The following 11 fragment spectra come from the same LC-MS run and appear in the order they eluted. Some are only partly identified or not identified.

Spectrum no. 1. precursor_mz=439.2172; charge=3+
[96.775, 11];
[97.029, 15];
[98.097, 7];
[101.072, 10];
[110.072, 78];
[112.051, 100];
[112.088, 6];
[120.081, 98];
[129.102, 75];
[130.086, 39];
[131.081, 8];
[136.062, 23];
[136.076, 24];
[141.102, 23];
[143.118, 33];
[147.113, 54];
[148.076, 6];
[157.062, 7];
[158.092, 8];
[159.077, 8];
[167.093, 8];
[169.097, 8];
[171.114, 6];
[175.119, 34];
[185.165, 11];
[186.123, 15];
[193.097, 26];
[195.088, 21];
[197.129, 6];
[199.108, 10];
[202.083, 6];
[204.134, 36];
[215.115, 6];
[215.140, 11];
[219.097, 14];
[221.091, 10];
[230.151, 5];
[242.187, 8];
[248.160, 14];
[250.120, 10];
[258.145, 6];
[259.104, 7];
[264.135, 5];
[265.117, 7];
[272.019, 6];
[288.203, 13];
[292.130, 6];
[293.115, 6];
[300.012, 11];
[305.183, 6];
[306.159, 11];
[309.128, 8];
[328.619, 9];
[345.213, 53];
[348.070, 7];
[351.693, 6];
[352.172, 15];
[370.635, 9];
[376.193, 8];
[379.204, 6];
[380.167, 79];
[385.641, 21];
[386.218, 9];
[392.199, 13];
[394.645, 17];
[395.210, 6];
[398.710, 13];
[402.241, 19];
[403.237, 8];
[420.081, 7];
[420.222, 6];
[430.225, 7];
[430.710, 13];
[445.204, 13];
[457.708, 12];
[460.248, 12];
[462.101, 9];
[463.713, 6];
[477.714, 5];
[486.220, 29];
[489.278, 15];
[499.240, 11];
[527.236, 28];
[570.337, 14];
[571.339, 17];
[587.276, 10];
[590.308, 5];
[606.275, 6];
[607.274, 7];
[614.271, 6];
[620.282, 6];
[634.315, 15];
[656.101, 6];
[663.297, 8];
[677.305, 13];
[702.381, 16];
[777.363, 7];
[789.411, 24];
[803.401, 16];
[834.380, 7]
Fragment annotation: 147.113 y1, 248.160 y2, 345.213 y3, 702.381 y6, 351.693 y6^2, 789.411 y7, 395.210 y7^2, 195.088 b2, 309.128 b4, 380.167 b5, 527.236 b6, 614.271 b7, 486.220 b10^2, 129.102 y1-H2O, 130.086 y1-NH3, 230.151 y2-H2O, 167.093 a2, 352.172 a5, 499.240 a6, 292.130 internal FSG, 445.204 internal SGK(+57.02)D, 110.072 immonium H, 120.081 immonium F
Assignment: HGGGAFSGK(+57.02)DPTK (prob. 0.60); or HGGGAFSGKD(+57.02)PTK (prob. 0.10)

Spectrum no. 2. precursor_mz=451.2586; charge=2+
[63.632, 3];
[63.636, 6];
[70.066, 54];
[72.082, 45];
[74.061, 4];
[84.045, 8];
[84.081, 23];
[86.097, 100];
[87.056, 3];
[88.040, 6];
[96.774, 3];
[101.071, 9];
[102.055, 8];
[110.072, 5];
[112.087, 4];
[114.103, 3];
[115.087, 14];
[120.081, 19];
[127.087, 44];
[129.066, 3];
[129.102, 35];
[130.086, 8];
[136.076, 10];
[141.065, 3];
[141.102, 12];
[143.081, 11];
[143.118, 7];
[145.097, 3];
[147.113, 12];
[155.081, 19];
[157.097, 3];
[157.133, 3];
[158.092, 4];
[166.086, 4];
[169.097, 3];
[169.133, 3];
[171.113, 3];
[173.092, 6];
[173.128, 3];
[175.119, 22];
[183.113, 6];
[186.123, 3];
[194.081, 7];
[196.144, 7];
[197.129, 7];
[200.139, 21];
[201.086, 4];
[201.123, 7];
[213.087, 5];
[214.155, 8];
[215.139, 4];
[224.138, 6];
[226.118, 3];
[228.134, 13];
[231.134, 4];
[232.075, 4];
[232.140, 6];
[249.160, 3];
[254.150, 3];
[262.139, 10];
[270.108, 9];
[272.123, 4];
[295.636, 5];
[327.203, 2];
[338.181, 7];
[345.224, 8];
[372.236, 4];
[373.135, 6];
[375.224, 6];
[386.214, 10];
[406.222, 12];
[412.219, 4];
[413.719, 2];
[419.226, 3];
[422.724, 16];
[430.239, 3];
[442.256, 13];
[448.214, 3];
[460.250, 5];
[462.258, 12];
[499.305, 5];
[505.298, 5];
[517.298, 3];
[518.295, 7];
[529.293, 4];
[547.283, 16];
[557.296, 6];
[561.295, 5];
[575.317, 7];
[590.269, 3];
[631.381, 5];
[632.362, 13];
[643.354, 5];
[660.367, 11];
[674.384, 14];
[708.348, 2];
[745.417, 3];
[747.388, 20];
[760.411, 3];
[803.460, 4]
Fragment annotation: 175.119 y1, 232.140 y2, 448.214 y4, 561.295 y5, 674.384 y6, 745.417 y7, 157.097 b1, 228.134 b2, 158.092 y1-NH3, 129.102 a1, 200.139 a2, 442.256 parent-H2O^2, 72.082 immonium V, 74.061 immonium T, 86.097 immonium L/I, 88.040 immonium D, 112.087 immonium R-NH3
Assignment: (+57.02)-VALITDGR (prob. 0.70)

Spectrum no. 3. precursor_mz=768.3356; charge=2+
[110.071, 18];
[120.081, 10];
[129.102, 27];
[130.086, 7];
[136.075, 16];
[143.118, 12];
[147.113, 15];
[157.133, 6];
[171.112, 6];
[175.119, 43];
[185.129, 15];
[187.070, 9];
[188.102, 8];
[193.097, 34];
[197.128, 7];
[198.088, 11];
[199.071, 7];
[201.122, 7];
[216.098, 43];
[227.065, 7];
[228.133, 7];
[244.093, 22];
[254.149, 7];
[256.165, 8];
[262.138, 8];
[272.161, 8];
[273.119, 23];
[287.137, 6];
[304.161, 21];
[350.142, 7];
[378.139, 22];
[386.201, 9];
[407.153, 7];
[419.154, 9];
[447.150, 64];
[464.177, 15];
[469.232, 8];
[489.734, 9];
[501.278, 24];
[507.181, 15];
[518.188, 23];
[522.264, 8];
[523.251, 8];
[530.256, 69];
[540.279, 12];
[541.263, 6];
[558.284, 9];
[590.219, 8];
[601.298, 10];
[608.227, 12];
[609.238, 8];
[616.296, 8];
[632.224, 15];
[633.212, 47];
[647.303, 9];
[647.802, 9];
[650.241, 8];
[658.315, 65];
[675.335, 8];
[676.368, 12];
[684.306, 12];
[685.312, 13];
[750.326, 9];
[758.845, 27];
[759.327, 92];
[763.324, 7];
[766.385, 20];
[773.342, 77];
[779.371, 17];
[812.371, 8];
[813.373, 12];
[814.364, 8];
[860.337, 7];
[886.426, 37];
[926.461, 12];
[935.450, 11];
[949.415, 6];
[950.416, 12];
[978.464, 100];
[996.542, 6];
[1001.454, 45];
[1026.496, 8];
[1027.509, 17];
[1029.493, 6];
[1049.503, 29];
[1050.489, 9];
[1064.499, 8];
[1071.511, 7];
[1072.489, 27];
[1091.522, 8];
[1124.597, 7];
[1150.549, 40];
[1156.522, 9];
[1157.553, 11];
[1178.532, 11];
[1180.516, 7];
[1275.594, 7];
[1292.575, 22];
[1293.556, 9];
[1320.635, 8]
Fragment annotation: nothing assigned
Assignment: no confident match

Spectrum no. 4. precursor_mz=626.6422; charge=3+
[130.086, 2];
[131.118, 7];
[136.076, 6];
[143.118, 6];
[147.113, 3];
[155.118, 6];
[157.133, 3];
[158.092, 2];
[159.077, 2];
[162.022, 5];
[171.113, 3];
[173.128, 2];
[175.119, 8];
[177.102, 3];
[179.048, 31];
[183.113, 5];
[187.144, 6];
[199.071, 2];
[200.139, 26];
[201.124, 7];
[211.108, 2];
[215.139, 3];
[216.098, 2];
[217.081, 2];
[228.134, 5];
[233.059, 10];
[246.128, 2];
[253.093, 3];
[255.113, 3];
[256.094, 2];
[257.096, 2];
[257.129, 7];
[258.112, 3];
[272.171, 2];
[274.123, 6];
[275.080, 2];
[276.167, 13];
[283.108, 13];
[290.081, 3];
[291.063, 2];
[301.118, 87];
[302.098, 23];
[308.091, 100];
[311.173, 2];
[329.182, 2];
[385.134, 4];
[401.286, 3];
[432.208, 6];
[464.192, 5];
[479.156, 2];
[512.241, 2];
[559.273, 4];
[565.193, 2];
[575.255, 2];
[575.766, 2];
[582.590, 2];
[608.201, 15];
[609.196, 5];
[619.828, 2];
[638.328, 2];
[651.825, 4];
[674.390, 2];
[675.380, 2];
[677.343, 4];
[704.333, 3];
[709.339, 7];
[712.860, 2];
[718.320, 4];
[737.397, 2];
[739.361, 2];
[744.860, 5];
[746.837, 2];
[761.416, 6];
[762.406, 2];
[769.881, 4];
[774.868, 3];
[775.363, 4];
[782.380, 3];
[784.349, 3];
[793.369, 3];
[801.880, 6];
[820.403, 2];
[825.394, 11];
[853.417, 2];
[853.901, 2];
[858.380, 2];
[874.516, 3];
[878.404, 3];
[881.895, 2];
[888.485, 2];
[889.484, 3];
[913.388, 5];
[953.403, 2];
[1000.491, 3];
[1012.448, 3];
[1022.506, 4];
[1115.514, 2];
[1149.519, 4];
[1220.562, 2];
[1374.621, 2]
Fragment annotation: 175.119 y1, 401.286 y3, 674.390 y6, 761.416 y7, 651.825 y12^2, 709.339 y13^2, 744.860 y14^2, 801.880 y15^2, 881.895 y16^2, 274.123 b2, 158.092 y1-NH3, 329.182 y6-NH3^2, 619.828 y12-CH4SO^2, 677.343 y13-CH4SO^2, 712.860 y14-CH4SO^2, 769.881 y15-CH4SO^2, 793.369 y15-NH3^2, 246.128 a2
Assignment: LC(+57.02)NAN(+0.98)GM(+15.99)SHLSTGDLLR via the M+2 peak (prob. 0.65)

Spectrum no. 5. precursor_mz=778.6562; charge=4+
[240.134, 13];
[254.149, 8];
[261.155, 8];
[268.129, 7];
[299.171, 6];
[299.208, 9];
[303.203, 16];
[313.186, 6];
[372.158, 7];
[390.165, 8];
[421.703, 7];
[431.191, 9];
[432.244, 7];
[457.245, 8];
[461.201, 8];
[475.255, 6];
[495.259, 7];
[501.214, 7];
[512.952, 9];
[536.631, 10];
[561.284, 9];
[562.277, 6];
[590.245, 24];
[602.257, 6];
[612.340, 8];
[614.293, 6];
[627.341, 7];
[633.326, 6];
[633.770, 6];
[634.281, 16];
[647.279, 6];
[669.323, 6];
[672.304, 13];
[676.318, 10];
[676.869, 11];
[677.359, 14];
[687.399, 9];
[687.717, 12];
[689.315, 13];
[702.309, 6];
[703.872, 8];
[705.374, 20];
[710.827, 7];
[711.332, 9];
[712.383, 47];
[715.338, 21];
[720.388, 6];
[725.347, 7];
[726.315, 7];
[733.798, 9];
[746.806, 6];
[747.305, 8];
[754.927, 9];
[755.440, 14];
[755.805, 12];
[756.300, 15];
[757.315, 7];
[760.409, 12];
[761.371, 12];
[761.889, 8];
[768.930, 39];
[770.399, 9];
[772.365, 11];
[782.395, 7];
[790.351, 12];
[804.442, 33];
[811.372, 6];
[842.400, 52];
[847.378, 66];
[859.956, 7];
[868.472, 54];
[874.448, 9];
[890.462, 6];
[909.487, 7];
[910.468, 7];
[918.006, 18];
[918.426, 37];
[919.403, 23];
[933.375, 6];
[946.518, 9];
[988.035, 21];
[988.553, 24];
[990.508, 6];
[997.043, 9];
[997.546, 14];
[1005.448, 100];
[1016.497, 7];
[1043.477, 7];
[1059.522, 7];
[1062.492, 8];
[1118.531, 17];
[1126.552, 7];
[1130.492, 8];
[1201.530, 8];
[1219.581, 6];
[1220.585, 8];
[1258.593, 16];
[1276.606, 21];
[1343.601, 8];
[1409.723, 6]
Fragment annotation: 303.203 y3, 432.244 y4, 561.284 y5, 676.318 y6, 790.351 y7, 847.378 y8, 918.426 y9, 1005.448 y10, 1118.531 y11, 1219.581 y12, 1276.606 y13, 677.359 b12^2, 997.546 b19^2, 1258.593 y13-H2O, 703.872 b13-H2O^2, 760.409 b14-H2O^2, 859.956 b16-H2O^2, 909.487 b17-H2O^2, 299.171 internal NAI, 313.186 internal IAQ, 457.245 internal EQAK, 1220.585 y12 iso1
Assignment: IK(+58.01)EQAKPIADSNAIAQVGTISAGNDEEVGK (prob. 0.20); or IKEQAK(+58.01)PIADSNAIAQVGTISAGNDEEVGK (prob. 0.15)

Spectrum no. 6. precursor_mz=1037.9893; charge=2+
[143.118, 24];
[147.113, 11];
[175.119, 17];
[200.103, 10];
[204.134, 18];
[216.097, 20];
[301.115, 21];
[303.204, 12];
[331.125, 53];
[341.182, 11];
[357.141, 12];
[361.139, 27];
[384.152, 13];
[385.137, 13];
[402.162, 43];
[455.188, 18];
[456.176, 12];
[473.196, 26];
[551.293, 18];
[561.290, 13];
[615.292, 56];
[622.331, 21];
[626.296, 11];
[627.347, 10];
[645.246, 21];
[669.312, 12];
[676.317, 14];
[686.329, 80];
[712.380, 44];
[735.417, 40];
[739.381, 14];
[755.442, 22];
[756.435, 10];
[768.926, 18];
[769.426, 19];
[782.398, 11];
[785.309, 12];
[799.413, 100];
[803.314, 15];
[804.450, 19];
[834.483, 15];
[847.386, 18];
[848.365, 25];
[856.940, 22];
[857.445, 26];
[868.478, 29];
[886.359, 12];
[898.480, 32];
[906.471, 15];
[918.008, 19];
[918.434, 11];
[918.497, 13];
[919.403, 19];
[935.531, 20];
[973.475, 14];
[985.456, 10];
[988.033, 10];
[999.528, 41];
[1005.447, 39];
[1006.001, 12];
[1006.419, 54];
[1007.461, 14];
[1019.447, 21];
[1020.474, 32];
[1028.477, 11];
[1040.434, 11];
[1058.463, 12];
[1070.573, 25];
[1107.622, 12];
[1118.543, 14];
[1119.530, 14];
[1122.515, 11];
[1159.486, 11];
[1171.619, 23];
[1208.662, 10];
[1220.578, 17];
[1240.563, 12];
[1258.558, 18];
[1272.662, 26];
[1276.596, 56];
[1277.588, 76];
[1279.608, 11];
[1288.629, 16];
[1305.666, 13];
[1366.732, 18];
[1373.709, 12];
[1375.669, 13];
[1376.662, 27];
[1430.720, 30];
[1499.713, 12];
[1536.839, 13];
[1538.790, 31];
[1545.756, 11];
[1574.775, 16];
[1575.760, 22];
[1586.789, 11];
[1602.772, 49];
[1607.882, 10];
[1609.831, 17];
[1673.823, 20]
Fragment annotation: 147.113 y1, 898.480 y8, 999.528 y9, 1070.573 y10, 1171.619 y11, 1272.662 y12, 1373.709 y13, 1430.720 y14, 1545.756 y15, 1602.772 y16, 1673.823 y17, 216.097 b2, 331.125 b3, 402.162 b4, 473.196 b5, 645.246 b7, 803.314 b9, 384.152 b4-H2O, 385.137 b4-NH3, 455.188 b5-H2O, 456.176 b5-NH3, 785.309 b9-H2O, 886.359 b10-H2O, 1159.486 b13-H2O, 200.103 internal AAG, 301.115 internal NDA
Assignment: TNDAAGDGTTTATELAHAMVK (prob. 0.75)

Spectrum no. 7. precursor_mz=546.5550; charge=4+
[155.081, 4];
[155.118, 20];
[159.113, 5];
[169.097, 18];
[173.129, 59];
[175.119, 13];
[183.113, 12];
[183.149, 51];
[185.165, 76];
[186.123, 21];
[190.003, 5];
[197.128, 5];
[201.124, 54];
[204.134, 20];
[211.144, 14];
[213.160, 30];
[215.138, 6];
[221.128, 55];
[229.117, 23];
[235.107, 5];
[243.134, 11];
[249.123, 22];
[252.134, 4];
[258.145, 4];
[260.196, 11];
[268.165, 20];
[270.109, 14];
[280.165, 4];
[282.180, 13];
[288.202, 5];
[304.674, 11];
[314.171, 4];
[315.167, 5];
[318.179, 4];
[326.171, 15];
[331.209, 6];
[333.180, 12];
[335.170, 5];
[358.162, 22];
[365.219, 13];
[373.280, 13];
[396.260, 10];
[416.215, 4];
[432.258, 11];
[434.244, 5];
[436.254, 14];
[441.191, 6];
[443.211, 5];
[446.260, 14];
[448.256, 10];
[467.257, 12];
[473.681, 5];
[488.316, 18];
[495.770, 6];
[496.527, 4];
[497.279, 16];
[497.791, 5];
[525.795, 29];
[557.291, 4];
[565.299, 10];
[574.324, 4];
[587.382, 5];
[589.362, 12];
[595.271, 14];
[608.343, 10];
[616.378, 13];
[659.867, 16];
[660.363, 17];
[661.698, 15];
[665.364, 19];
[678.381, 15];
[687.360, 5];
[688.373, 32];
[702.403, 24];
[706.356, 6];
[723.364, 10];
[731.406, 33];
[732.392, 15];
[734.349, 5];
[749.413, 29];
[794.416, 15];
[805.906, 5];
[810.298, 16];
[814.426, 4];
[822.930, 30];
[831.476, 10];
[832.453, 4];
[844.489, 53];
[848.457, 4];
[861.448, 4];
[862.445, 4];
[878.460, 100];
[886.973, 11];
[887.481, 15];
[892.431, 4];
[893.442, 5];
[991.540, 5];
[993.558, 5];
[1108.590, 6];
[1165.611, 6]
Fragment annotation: 260.196 y2, 373.280 y3, 587.382 y5, 702.403 y6, 993.558 y8, 497.279 y8^2, 1108.590 y9, 659.867 y11^2, 794.416 y14^2, 886.973 y15^2, 661.698 y17^3, 496.527 y17^4, 201.124 b2, 848.457 b15^2, 878.460 y15-NH3^2, 183.113 b2-H2O, 280.165 b3-H2O, 732.392 b13-H2O^2, 173.129 a2, 270.109 internal PGD, 326.171 internal DPI, 396.260 internal PIK(+57.02), 443.211 internal DVDL, 595.271 internal PGDPID, 665.364 internal PIK(+57.02)PGD, 660.363 y11^2 iso1, 887.481 y15^2 iso1
Assignment: LSPIK(+57.02)PGDPIDYKDVDLLK (prob. 0.35); or LSPIKPGD(+57.02)PIDYKDVDLLK (prob. 0.20); or LSPIKPGDPID(+57.02)YKDVDLLK (prob. 0.10); or LSPIKPGDPIDYK(+57.02)DVDLLK (prob. 0.05)

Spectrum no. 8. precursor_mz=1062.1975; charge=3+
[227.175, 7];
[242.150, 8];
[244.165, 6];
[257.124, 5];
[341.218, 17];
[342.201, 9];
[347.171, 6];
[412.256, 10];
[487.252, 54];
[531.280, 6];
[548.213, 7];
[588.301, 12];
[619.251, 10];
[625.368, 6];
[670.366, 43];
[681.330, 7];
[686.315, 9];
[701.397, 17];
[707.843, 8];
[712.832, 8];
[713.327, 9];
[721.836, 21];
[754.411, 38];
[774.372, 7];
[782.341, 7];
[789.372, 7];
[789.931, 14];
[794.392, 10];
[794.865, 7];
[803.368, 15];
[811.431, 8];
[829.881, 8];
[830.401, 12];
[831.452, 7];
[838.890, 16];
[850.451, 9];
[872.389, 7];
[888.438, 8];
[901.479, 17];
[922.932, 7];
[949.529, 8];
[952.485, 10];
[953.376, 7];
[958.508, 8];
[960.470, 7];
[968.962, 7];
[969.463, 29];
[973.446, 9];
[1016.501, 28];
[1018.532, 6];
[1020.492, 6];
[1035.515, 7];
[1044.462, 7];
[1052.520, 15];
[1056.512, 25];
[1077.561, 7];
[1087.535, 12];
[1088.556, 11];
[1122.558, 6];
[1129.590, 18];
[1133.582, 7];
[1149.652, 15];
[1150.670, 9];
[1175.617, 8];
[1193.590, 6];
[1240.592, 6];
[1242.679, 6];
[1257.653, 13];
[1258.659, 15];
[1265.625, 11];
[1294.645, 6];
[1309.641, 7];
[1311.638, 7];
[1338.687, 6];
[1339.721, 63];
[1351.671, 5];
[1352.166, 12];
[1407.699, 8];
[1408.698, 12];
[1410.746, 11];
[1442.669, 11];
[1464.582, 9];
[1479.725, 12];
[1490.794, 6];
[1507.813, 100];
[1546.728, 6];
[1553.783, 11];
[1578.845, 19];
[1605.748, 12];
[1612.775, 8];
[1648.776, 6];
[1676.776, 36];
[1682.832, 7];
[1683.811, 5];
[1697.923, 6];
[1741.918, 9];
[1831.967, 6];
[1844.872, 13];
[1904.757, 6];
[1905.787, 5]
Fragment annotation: 531.280 y4, 701.397 y6, 901.479 y8, 1016.501 y9, 1129.590 y10, 1242.679 y11, 1339.721 y12, 670.366 y12^2, 1410.746 y13, 1507.813 y14, 754.411 y14^2, 1578.845 y15, 789.931 y15^2, 1741.918 y16, 227.175 b2, 952.485 b9, 686.315 b14^2, 1442.669 b15, 721.836 b15^2, 1605.748 b16, 803.368 b16^2, 1676.776 b17, 838.890 b17^2, 1844.872 b19, 922.932 b19^2, 342.201 y6-H2O^2, 1490.794 y14-NH3, 1035.515 b10-H2O, 712.832 b15-H2O^2, 713.327 b15-NH3^2, 794.865 b16-NH3^2, 1612.775 b17-CH4SO, 829.881 b17-H2O^2, 1648.776 a17
Assignment: LLEGDRGPNTGGM(+15.99)GAYAPAPLLDAEGLEQVR via the M+1 peak (prob. 0.90)
Molecular formula: C136H219N39O47S
Monoisotopic mass: 3182.5666 Da
Explained intensity: 49%

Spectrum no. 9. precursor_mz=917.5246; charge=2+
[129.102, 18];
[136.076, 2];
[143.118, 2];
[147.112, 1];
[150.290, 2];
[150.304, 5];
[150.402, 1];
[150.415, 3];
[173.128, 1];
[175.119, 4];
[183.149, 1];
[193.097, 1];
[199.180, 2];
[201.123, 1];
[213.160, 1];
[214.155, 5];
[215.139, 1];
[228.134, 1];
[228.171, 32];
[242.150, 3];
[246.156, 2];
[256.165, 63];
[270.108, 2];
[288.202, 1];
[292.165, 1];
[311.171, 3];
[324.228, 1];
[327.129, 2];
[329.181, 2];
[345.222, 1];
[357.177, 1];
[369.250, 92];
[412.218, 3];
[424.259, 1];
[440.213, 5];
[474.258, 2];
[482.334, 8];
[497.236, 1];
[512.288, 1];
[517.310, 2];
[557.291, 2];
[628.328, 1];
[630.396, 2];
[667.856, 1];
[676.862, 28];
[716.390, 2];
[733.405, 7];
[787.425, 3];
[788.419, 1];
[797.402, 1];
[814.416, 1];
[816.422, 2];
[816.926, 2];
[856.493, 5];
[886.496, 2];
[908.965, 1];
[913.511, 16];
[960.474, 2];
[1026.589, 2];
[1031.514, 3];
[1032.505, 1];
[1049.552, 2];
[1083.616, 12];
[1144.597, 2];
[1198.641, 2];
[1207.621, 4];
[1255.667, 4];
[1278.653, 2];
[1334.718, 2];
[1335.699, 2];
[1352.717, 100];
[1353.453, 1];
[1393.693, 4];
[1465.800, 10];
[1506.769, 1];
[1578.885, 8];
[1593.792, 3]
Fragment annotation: 175.119 y1, 246.156 y2, 345.222 y3, 517.310 y5, 630.396 y6, 856.493 y8, 913.511 y9, 1026.589 y10, 1083.616 y11, 1198.641 y12, 1255.667 y13, 1352.717 y14, 676.862 y14^2, 1465.800 y15, 733.405 y15^2, 1578.885 y16, 256.165 b2, 369.250 b3, 482.334 b4, 1334.718 y14-H2O, 1335.699 y14-NH3, 667.856 y14-H2O^2, 129.102 a1, 228.171 a2, 213.160 internal VL, 215.139 internal IT, 228.134 internal GIG, 242.150 internal AVA, 270.108 internal PGD, 324.228 internal LLP, 327.129 internal PGDG, 440.213 internal PGDGI, 497.236 internal PGDGIG
Assignment: (+57.02)-VVLLPGDGIGPEITAVAR (prob. 0.70)

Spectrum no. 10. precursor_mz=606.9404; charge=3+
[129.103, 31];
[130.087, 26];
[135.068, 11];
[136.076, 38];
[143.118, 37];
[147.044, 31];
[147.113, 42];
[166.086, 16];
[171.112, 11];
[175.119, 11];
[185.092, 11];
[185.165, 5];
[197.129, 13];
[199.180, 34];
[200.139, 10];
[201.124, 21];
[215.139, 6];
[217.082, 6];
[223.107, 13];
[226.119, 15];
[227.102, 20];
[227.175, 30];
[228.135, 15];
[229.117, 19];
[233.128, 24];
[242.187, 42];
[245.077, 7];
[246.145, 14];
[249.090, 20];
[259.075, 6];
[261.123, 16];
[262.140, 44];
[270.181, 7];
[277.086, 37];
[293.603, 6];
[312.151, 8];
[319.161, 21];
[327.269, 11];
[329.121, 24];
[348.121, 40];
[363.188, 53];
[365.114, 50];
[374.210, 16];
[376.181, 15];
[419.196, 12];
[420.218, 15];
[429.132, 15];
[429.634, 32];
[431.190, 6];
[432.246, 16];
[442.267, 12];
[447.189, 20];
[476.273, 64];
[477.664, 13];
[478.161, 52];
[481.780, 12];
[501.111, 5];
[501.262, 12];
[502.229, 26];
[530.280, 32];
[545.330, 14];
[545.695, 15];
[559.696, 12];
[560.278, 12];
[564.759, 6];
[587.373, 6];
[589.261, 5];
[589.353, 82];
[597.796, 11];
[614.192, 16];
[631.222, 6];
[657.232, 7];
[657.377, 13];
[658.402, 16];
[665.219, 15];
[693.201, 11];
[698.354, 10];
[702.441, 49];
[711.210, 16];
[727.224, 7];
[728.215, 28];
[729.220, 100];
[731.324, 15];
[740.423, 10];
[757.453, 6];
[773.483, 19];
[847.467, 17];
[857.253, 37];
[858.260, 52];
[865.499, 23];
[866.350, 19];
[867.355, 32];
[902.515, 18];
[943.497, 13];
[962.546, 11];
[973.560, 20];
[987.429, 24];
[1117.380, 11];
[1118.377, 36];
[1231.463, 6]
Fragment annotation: 147.113 y1, 262.140 y2, 363.188 y3, 476.273 y4, 589.353 y5, 702.441 y6, 865.499 y7, 962.546 y8, 481.780 y8^2, 277.086 b2, 348.121 b3, 447.189 b4, 560.278 b5, 728.215 b6, 857.253 b7, 1117.380 b9, 129.103 y1-H2O, 130.087 y1-NH3, 259.075 b2-H2O, 249.090 a2, 419.196 a4, 374.210 internal PYI, 136.076 immonium Y
Assignment: M(+15.99)EAVLDEPYILLTDK with an iron(III) ion in place of three protons (+52.911 Da) (unlocalised) (prob. 0.90)

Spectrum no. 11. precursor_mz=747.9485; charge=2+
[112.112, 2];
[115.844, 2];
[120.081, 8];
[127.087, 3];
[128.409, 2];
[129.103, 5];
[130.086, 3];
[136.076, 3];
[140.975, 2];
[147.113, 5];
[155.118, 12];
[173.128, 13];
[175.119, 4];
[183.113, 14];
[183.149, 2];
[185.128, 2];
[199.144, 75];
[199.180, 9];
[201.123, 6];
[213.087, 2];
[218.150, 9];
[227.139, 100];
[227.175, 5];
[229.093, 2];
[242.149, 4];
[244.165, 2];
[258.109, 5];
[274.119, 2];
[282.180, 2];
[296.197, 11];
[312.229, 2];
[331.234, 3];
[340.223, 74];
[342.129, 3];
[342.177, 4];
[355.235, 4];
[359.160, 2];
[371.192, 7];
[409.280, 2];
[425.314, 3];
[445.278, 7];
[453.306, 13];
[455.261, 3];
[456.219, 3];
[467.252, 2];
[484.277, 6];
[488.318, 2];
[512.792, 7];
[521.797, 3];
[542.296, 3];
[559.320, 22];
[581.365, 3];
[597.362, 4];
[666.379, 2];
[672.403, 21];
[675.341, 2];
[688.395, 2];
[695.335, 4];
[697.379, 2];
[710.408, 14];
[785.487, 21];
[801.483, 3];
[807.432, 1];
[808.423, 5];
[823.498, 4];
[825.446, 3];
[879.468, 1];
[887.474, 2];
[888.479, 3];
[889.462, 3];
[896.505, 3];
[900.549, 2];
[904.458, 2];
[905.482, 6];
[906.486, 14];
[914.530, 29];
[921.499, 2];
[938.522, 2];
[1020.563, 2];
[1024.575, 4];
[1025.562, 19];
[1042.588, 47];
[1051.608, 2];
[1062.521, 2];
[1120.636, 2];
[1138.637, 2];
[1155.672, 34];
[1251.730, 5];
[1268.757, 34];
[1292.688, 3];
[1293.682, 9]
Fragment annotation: 147.113 y1, 218.150 y2, 331.234 y3, 445.278 y4, 559.320 y5, 672.403 y6, 785.487 y7, 914.530 y8, 1042.588 y9, 521.797 y9^2, 1155.672 y10, 1268.757 y11, 227.139 b2, 340.223 b3, 453.306 b4, 581.365 b5, 710.408 b6, 823.498 b7, 129.103 y1-H2O, 130.086 y1-NH3, 201.123 y2-NH3, 542.296 y5-NH3, 1024.575 y9-H2O, 1025.562 y9-NH3, 512.792 y9-H2O^2, 1138.637 y10-NH3, 1251.730 y11-NH3, 199.144 a2, 312.229 a3, 425.314 a4, 185.128 internal IA, 199.180 internal LI-CO, 227.175 internal LI, 229.093 internal NN, 242.149 internal IQ, 258.109 internal QE, 342.177 internal INN, 355.235 internal LIQ, 371.192 internal IQE, 455.261 internal LINN, 484.277 internal LIQE
Assignment: (+26.02)-TVLIQELINNIAK (prob. 0.90)
Monoisotopic mass: 1493.8817 Da
Precursor error: +0.5 ppm
Explained intensity: 77%

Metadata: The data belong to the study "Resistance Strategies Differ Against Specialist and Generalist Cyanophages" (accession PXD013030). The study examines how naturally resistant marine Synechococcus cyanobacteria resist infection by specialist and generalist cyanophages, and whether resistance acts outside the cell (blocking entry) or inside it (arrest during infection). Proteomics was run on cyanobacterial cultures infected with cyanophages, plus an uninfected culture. Experimental condition: organism: Synechococcus; treatment: cyanophage infection. Peptides were produced with trypsin as the protease. For these measurements the instrument was Q Exactive and fragmentation was done by HCD.